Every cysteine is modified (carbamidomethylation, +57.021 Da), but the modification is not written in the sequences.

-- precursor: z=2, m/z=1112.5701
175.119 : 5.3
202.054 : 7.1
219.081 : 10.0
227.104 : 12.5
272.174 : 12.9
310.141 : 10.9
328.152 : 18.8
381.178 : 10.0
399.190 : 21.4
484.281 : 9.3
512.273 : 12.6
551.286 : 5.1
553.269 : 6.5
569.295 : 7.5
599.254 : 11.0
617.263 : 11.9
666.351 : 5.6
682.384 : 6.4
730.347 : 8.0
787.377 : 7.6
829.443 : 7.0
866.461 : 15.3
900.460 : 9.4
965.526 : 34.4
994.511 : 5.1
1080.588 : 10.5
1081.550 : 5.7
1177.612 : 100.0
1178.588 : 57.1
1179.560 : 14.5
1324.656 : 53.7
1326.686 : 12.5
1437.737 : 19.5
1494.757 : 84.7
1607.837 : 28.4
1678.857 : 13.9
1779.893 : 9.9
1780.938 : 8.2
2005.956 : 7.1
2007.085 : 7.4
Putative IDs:
- AM[Oxidation]PETAIGLFPDVGGGYFLPR, confident
Modifications: oxidation on M2
Precursor error: +10.0 ppm
Intensity explained: 73%
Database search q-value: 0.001
Protein match: 3-hydroxyisobutyryl-CoA hydrolase, mitochondrial (HIBCH, Q6NVY1)
Position in protein: 166-186
Species: Homo sapiens
Neutral mass: 2223.126 Da
Termini: one end was not made by the enzyme
Stretches of unproven order: A1-M2, P3-A6, P11-D12, G14-L19
Fragment assignments: 175.12 y1, 219.08 b2, 227.10 internal-PE, 272.17 y2, 310.14 internal-PET-H2O, 328.15 internal-PET, 381.18 b4-CH4SO, 399.19 internal-PETA, 512.27 internal-PETAI, 569.30 internal-PETAIG, 599.25 b6-H2O, 617.26 b6, 666.35 b7-CH4SO, 730.35 b7, 787.38 b8, 866.46 y8, 900.46 b9, 965.53 y9, 994.51 y19-H2O^2+, 1177.61 y11, 1324.66 y12, 1437.74 y13, 1494.76 y14, 1607.84 y15

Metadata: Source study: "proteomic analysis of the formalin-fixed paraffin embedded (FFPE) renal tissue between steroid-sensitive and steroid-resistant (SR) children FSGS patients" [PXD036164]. Taxon: Homo sapiens. Sample conditions: material: kidney biopsy, formalin-fixed paraffin-embedded; clinical group: focal segmental glomerulosclerosis (children). The enzyme used for digestion was trypsin. Acquisition: HCD on Q Exactive HF.